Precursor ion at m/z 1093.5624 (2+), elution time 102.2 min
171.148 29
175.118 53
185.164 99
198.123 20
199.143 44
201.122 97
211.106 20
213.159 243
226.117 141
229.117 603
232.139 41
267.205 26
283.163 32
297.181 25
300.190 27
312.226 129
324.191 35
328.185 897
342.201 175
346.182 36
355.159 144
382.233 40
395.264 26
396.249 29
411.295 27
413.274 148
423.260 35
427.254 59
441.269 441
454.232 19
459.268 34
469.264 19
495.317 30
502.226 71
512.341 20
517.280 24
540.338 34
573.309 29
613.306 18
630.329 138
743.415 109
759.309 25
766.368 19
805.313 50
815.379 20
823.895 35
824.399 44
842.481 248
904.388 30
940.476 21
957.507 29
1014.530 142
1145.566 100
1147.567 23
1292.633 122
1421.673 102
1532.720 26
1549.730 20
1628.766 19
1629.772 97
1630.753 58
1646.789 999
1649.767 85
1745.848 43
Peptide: VEVLVPQEFMGDVIGNLNGR
Confidence in the match: 0.99
Mods: none | Elemental formula: C96H156N26O30S | Calculated mass: 2185.1201 Da | Precursor mass error: -4.5 ppm | Explained intensity: 89% | Cleavages seen: 18 of 19 | Protein's organism: Nitrospira moscoviensis | Order not fixed by the main ion series: V1-E2
Peak identities: [(175.12, "y1"), (232.14, "y2"), (346.18, "y3"), (459.27, "y4"), (573.31, "y5"), (630.33, "y6"), (743.42, "y7"), (842.48, "y8"), (957.51, "y9"), (1014.53, "y10"), (1145.57, "y11"), (1292.63, "y12"), (1421.67, "y13"), (1549.73, "y14"), (1646.79, "y15"), (823.90, "y15^2"), (1745.85, "y16"), (229.12, "b2"), (328.19, "b3"), (441.27, "b4"), (540.34, "b5"), (613.31, "y6-17"), (940.48, "y9-17"), (1532.72, "y14-17"), (766.37, "y14-18^2"), (1628.77, "y15-18"), (1629.77, "y15-17"), (815.38, "y15-17^2"), (211.11, "b2-18"), (423.26, "b4-18"), (201.12, "a2"), (300.19, "a3"), (413.27, "a4"), (512.34, "a5"), (185.16, "int. VL-28"), (198.12, "int. PQ-28"), (213.16, "int. VL"), (226.12, "int. PQ"), (312.23, "int. VLV"), (324.19, "int. EVL-18"), (342.20, "int. EVL"), (355.16, "int. PQE"), (502.23, "int. PQEF"), (824.40, "y15^2 13C")]

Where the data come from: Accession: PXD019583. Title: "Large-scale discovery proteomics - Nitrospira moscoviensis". Sample source (organism): Nitrospira moscoviensis. Sample details: run type: fraction series; strain: M-1; genome: NZ_CP011801.1; material: cells; medium: NOB mineral salts medium with nitrite; setting: membrane bioreactor, steady state; extract: soluble protein fraction, high pH reversed-phase fractionated; fraction: high pH fraction 6. Proteolytic enzyme: trypsin. Spectra from Q Exactive.